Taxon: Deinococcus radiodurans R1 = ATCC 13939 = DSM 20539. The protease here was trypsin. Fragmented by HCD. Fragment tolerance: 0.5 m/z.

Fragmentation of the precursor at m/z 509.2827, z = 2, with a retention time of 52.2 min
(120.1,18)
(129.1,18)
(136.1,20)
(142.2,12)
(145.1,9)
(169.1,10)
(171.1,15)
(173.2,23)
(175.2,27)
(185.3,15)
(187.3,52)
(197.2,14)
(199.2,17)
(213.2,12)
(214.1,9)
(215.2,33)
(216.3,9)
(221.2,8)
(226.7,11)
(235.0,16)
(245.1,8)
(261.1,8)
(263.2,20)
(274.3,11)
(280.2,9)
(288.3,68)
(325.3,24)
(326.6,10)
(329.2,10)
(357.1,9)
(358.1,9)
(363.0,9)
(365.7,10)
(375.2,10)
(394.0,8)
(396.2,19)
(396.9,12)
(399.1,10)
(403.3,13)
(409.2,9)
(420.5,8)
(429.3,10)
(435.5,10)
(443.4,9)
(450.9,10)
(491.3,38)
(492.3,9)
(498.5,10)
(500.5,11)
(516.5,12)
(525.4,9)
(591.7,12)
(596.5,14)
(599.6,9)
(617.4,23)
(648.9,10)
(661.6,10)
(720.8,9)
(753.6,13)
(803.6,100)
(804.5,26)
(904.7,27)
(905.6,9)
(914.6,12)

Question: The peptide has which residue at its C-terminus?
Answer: That is arginine (R).

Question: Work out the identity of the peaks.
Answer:
| m/z | ion |
|---|---|
| 175.2 | y1 +R |
| 288.3 | y2 +L |
| 403.3 | y3 +D |
| 516.5 | y4 +L |
| 617.4 | y5 +T |
| 803.6 | y7 +GE |
| 904.7 | y8 +T |
| 215.2 | b2 +LT |
| 197.2 | b2-H2O |
| 187.3 | a2 |
| 500.5 | p-H2O++ |
| 804.5 | y7 iso1 |
| 905.6 | y8 iso1 |

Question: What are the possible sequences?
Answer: LTGETLDLR
ID confidence: very strong

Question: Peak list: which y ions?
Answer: y1, y2, y3, y4, y5, y7 and y8.

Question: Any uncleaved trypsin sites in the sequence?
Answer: No.

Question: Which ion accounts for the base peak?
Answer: m/z 803.6 is identified as y7, representing the last 7 residues (GETLDLR), charge 1+.

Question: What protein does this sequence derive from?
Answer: ABC transporter, periplasmic substrate-binding protein, putative (DR_1277, Q9RUV4), residues 272 to 280.